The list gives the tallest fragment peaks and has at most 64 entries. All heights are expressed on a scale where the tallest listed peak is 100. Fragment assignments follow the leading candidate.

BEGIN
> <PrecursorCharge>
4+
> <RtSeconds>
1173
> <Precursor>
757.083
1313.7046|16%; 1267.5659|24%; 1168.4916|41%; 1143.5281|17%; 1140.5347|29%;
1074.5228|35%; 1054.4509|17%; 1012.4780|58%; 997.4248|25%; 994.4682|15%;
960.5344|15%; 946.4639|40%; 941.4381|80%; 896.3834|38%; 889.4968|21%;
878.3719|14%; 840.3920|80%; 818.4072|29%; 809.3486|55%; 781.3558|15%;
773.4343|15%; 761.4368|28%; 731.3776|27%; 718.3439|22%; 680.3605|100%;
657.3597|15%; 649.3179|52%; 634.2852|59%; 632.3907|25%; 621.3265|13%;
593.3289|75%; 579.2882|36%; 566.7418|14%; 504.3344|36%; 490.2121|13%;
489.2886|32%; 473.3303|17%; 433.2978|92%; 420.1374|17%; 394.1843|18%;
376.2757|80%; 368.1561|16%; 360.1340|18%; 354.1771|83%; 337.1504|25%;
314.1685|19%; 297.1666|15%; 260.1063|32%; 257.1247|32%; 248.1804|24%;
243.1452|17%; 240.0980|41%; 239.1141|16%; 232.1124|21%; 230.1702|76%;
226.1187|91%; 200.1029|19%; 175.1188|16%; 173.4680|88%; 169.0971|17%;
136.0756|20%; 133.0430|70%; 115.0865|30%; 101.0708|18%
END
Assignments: 376.2757 is y1 +K[TMT6plex], 433.2978 is y2 +G, 593.3289 is y3 +C[Carbamidomethyl], 297.1666 is y3^2, 680.3605 is y4 +S, 840.3920 is y5 +C[Carbamidomethyl], 941.4381 is y6 +T, 1012.4780 is y7 +A, 1140.5347 is y8 +Q, 489.2886 is b3 +[TMT6plex]-AST, 649.3179 is b4 +C[Carbamidomethyl], 809.3486 is b5 +C[Carbamidomethyl], 896.3834 is b6 +S, 997.4248 is b7 +T, 1054.4509 is b8 +G, 1168.4916 is b9 +N, 1267.5659 is b10 +V, 994.4682 is y7-H2O, 878.3719 is b6-H2O, 621.3265 is a4, 781.3558 is a5, 200.1029 is int. AQ, 232.1124 is int. VC[Carbamidomethyl]-CO, 257.1247 is int. QQ, 260.1063 is int. VC[Carbamidomethyl], 360.1340 is int. C[Carbamidomethyl]AQ, 420.1374 is int. C[Carbamidomethyl]VC[Carbamidomethyl], 101.0708 is imm(Q), 133.0430 is imm(C(cam)), 230.1702 is tag ion
Suggested sequence: [TMT6plex]-ASTC[Carbamidomethyl]C[Carbamidomethyl]STGNVC[Carbamidomethyl]VC[Carbamidomethyl]AQQATC[Carbamidomethyl]SC[Carbamidomethyl]GK[TMT6plex] (99%)
Modifications: a TMT 6/10/11-plex tag on the N-terminus, carbamidomethylation on C4, carbamidomethylation on C5, carbamidomethylation on C11, carbamidomethylation on C13, carbamidomethylation on C19, carbamidomethylation on C21 and a TMT 6/10/11-plex tag on K23
Elemental formula: C110[13C]8H199N35[15N]2O43S6
Monoisotopic mass: 3024.3056 Da
Share of listed intensity explained: 56%
Backbone bonds with an ion: 16 of 22
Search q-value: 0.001
From protein: DUF7871 domain-containing protein (CTHT_0044590, G0S953)
Organism: Chaetomium thermophilum
Residues the ladder does not order: A1-T3, C11-Q15

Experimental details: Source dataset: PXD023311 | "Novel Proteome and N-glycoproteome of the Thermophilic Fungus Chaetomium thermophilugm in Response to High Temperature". The sample was sourced from Thermochaetoides thermophila. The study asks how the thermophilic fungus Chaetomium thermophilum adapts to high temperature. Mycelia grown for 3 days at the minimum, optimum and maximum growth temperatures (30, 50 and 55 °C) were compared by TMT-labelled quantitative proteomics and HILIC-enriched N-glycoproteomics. Recorded for this sample: strain: CGMCC 3.17990; material: mycelium; medium: CCM medium; time: 3 days growth; temperature: 30, 50 and 55 °C mixed in one TMT set; fraction: 1. The enzyme used for digestion was trypsin. Spectra were acquired by HCD fragmentation; the instrument was Q Exactive Plus.